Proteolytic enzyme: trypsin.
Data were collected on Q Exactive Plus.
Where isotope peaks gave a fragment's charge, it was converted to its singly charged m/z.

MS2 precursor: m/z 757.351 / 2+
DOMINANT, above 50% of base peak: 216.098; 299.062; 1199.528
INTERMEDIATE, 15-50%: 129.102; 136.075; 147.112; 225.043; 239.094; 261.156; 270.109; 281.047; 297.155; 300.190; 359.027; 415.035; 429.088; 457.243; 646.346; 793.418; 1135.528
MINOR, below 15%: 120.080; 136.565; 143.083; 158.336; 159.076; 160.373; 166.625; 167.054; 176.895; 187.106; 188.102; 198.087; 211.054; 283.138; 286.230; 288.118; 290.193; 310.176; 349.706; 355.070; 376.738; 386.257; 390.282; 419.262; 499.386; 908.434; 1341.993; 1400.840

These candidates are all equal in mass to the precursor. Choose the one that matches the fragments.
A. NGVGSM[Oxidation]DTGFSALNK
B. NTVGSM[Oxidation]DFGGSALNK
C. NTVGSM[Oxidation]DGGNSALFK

Candidate B. Matching b and y ions: 2 for A, 7 for B and 5 for C.

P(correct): 99%
Peak annotations:
m/z 120.080: imm F
m/z 129.102: y1-H2O+
m/z 147.112: y1+
m/z 188.102: a2+
m/z 198.087: b2-H2O+
m/z 216.098: b2+
m/z 261.156: y2+
m/z 297.155: b3-H2O+
m/z 646.346: y7+
m/z 793.418: y8+
m/z 908.434: y9+
m/z 1135.528: y12-CH4SO+
m/z 1199.528: y12+